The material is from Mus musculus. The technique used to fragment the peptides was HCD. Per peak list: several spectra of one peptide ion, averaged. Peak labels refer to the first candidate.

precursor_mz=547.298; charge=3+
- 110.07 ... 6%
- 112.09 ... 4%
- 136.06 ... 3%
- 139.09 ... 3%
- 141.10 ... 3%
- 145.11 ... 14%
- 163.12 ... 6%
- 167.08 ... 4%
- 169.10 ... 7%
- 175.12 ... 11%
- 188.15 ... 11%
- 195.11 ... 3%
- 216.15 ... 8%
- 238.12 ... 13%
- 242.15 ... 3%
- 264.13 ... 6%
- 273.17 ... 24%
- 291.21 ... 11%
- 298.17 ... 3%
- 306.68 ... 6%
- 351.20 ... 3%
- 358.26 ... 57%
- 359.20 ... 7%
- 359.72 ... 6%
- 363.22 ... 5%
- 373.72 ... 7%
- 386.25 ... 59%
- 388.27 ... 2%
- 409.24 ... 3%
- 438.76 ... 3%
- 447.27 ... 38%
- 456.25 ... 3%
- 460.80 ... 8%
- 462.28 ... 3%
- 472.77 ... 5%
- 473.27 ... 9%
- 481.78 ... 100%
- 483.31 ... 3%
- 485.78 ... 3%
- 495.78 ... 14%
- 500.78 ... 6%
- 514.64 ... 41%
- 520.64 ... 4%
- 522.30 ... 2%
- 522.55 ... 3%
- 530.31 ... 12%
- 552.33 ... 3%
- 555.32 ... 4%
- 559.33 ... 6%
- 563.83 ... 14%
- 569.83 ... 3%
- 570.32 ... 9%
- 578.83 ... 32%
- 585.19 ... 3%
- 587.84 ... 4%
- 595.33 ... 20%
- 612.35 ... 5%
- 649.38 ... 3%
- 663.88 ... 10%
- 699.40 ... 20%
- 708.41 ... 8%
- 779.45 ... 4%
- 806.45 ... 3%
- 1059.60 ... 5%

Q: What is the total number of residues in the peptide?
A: Length: 14 residues.

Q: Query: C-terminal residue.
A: It is arginine (R).

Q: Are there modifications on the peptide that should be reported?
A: Yes. The peptide carries the following: an iTRAQ 4-plex tag on the N-terminus and phosphorylation on S6.

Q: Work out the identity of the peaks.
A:
175.12 y1
359.20 y3
612.35 y5
306.68 y5^2
363.22 y6^2
447.27 y8^2
216.15 b1
273.17 b2
386.25 b3
483.31 b4
595.33 y5-NH3
298.17 y5-NH3^2
708.41 y6-NH3
779.45 y7-NH3
438.76 y8-NH3^2
481.78 y9-H3PO4^2
1059.60 y10-H3PO4
530.31 y10-H3PO4^2
578.83 y11-H3PO4^2
663.88 y13-H3PO4^2
649.38 b6-H3PO4
188.15 a1
358.26 a3
514.64 precursor-H3PO4^3
141.10 internal PA-CO
169.10 internal PA
195.11 internal PP
112.09 immonium R-NH3
145.11 cleaved tag

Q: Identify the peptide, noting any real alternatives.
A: [+144.1021]-AGLPPS[+79.9663]PALPRPSR (prob. 99%)